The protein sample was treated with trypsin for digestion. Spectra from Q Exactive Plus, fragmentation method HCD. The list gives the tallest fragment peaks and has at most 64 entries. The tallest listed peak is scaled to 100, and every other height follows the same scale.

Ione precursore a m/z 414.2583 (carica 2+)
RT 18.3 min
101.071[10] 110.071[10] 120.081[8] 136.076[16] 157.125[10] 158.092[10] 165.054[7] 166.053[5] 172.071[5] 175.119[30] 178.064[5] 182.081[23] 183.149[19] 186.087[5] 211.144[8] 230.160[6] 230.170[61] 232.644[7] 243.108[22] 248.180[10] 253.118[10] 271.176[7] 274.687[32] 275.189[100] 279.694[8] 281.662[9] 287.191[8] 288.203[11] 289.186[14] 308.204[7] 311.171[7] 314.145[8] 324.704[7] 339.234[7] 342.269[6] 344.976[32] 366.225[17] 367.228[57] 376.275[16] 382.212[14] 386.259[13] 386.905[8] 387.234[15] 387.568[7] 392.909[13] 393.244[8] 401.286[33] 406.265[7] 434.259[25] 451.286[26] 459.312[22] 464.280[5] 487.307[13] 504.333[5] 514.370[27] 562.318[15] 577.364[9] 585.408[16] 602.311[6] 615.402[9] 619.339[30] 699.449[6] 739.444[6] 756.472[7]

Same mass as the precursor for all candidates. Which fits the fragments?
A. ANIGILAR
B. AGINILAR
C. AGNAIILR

AGNAIILR, option C.

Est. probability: 0.99
Assigned peaks: 175.119 is y1 | 288.203 is y2 | 401.286 is y3 | 514.370 is y4 | 585.408 is y5 | 699.449 is y6 | 756.472 is y7 | 243.108 is b3 | 314.145 is b4 | 158.092 is y1-NH3 | 271.176 is y2-NH3 | 739.444 is y7-NH3 | 101.071 is a2